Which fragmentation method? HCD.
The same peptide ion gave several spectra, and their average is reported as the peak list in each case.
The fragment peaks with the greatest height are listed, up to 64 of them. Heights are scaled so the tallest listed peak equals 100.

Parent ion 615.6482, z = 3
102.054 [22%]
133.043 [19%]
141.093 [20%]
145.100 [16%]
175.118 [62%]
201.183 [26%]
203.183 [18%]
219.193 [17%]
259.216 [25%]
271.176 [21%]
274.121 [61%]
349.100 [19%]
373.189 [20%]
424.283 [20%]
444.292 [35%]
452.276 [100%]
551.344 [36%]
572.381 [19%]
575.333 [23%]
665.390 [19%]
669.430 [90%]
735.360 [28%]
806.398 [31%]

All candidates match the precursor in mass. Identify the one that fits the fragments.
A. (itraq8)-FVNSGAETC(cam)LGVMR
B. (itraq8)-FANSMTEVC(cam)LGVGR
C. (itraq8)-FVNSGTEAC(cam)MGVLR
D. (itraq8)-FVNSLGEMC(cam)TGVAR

C, peptide (itraq8)-FVNSGTEAC(cam)MGVLR.

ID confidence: 99%
Assignments: 175.118 (y1); 444.292 (y4); 575.333 (y5); 735.360 (y6); 806.398 (y7); 452.276 (b1); 551.344 (b2); 665.390 (b3); 271.176 (y2-NH3); 424.283 (a1); 349.100 (int C(cam)MG); 102.054 (imm. E); 133.043 (imm. C(cam))